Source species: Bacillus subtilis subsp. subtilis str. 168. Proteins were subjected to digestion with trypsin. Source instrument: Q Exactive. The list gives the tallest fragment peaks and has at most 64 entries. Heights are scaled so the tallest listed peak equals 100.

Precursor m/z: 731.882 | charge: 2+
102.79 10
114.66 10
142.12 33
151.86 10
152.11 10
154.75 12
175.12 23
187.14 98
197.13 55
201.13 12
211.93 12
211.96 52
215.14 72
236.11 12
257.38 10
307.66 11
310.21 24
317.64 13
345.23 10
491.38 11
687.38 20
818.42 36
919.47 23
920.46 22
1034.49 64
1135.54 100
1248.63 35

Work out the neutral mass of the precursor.
1461.749 Da, which is the difference m/z − 1.00728 multiplied by 2.

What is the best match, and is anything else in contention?
LTLTDTMNDLAVR
ID confidence: 0.99

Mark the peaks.
175.12,y1
187.14,a2
197.13,b2-H2O
215.14,b2
310.21,b3-H2O
345.23,y3
687.38,y6
818.42,y7
919.47,y8
1034.49,y9
1135.54,y10
1248.63,y11

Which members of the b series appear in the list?
b2.